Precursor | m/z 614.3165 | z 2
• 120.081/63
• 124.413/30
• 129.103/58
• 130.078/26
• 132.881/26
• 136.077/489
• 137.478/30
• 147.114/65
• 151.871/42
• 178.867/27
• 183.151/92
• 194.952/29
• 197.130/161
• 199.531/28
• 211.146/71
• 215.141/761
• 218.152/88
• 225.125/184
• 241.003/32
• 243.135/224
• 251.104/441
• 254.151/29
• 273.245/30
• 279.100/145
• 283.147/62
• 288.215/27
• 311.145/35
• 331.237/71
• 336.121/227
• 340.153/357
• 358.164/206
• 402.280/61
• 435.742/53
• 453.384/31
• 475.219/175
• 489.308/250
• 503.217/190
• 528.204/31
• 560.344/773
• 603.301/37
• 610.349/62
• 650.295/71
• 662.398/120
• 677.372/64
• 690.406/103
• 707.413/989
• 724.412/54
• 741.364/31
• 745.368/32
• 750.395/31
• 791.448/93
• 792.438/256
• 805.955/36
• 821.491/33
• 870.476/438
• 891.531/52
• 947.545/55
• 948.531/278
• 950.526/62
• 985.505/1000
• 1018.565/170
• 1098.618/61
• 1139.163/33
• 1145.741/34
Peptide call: ELDYFASALAK
Confidence in the match: very strong
Lower-ranked matches: none
Modified residues: none
Calculated mass: 1226.6183 Da
Intensity explained: 69%
Bond coverage: 8 of 10
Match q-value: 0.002
Protein: Phosphoglycerate kinase (A0A0B6VM25)
Residues: 186-196
Order taken from the database: E1-L2, S7-A8
Labelled peaks: 120.081 (imm F), 129.103 (y1-H2O+), 136.077 (imm Y), 147.114 (y1+), 215.141 (a2+), 218.152 (y2+), 225.125 (b2-H2O+), 243.135 (b2+), 251.104 (internal DY-CO), 279.100 (internal DY), 331.237 (y3+), 340.153 (b3-H2O+), 358.164 (b3+), 435.742 (y8++), 489.308 (y5+), 503.217 (b4-H2O+), 560.344 (y6+), 707.413 (y7+), 870.476 (y8+), 985.505 (y9+)

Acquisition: The sample material stems from Diplonema papillatum. Experimental condition: strain: ATCC 50162; material: cells; medium: ocean salt medium with 1% horse serum and 0.04% yeast extract; time: late exponential phase. Enzymatic digestion was performed using trypsin. Measured on LTQ Orbitrap Elite. These are deconvoluted peaks, so an ion of higher charge, the precursor included, can appear at its 1+ m/z.